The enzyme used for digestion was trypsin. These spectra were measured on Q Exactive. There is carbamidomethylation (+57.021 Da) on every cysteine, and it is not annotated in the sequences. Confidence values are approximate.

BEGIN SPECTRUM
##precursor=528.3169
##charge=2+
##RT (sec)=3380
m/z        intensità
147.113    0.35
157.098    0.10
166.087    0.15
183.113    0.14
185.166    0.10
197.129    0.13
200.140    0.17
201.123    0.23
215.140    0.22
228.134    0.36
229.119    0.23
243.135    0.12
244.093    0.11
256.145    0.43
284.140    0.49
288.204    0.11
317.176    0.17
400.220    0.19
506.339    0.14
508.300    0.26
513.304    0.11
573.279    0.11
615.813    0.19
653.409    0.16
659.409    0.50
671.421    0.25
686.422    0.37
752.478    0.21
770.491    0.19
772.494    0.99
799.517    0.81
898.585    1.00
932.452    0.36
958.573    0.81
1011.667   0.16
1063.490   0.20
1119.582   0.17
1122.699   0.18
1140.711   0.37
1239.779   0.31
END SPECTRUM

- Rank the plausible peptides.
  PWISQALLK [high, 98%]

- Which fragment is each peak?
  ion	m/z
y1+	147.113
a2+	256.145
b2+	284.140
ISQA internal	400.220
y6+	659.409
y7+	772.494
y8+	958.573

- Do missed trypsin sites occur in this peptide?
  Zero missed sites.

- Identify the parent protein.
  2-C-methyl-D-erythritol 4-phosphate cytidylyltransferase (FUT82_12315, A0A0B7GS23, Treponema phagedenis), residues 121 to 129.

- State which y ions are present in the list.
  y1, y6, y7 and y8.